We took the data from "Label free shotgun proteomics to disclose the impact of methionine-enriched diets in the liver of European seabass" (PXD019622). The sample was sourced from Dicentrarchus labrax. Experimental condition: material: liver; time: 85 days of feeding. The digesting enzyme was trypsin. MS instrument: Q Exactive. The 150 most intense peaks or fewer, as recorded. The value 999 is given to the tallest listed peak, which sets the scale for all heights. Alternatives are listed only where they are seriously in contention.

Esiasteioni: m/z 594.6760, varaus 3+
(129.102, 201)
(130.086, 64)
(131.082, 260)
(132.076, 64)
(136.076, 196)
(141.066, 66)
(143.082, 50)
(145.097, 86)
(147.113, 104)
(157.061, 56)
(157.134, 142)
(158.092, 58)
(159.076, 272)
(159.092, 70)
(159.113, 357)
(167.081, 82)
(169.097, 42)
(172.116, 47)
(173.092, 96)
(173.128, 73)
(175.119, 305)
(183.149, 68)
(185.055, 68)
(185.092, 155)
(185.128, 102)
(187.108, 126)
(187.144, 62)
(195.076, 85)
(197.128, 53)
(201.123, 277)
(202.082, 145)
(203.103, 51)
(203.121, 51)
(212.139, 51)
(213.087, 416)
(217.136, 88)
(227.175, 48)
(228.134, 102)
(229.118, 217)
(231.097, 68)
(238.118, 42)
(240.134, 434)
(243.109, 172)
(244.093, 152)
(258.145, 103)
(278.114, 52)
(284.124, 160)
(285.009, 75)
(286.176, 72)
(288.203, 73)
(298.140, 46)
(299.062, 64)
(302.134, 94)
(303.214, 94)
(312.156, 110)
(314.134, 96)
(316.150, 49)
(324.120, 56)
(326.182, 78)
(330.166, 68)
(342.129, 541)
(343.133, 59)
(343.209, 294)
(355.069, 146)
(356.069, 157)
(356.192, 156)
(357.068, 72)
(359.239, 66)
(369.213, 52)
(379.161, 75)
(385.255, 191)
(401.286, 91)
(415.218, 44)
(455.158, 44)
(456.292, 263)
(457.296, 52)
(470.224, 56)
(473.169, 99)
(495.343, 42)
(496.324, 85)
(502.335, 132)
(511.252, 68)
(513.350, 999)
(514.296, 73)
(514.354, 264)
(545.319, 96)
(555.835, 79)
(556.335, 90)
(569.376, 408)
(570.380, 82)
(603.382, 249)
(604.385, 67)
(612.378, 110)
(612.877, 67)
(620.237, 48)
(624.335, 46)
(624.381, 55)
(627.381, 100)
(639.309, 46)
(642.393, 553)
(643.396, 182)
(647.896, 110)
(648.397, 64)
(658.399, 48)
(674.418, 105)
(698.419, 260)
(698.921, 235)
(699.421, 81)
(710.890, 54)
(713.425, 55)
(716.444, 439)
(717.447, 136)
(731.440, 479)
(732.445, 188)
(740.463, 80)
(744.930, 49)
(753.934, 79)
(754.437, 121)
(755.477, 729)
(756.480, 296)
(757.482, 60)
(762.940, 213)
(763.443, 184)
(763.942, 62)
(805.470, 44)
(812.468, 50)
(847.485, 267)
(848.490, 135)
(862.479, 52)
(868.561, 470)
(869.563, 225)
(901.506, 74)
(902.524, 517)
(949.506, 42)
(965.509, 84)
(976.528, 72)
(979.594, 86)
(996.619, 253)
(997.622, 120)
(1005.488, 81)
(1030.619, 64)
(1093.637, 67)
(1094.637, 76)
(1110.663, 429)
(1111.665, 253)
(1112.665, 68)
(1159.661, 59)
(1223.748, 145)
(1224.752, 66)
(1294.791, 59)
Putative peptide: ASVETALNQLLEPIRK
Probability: 0.99
Molecular formula: C78H136N22O25; Calculated monoisotopic mass: 1781.0047 Da; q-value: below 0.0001; From protein: Tyrosine--tRNA ligase (yars1, A0A8C4F954); Residues: 311-326; Measured neutral mass: 1781.006 Da
Interpreted peaks: 129.102 y1-H2O, 130.086 y1-NH3, 131.082 a2, 141.066 b2-H2O, 147.113 y1, 159.076 b2, 240.134 b3-H2O, 258.145 b3, 284.124 internal-ETA-H2O, 286.176 internal-TAL, 298.140 internal-SVE-H2O, 302.134 internal-ETA, 303.214 y2, 312.156 internal-VET-H2O, 316.150 internal-SVE, 330.166 internal-VET, 356.192 internal-LNQ, 415.218 internal-ETAL, 470.224 b5-H2O, 495.343 y4-H2O, 496.324 y4-NH3, 513.350 y4, 514.354 y4 M+1, 555.835 y9^2, 556.335 y9^2 M+1, 612.378 y10^2, 612.877 y10^2 M+1, 624.381 y5-H2O, 642.393 y5, 643.396 y5 M+1, 647.896 y11^2, 648.397 y11^2 M+1, 698.419 y12^2, 698.921 y12^2 M+1, 699.421 y12^2 M+2, 753.934 y13-H2O^2, 754.437 y13-H2O^2 M+1, 755.477 y6, 756.480 y6 M+1, 757.482 y6 M+2, 762.940 y13^2, 763.443 y13^2 M+1, 763.942 y13^2 M+2, 812.468 y14^2, 847.485 y15-NH3^2, 868.561 y7, 869.563 y7 M+1, 979.594 y8-NH3, 996.619 y8, 997.622 y8 M+1, 1093.637 y9-NH3, 1094.637 y9-NH3 M+1, 1110.663 y9, 1111.665 y9 M+1, 1112.665 y9 M+2, 1223.748 y10, 1224.752 y10 M+1, 1294.791 y11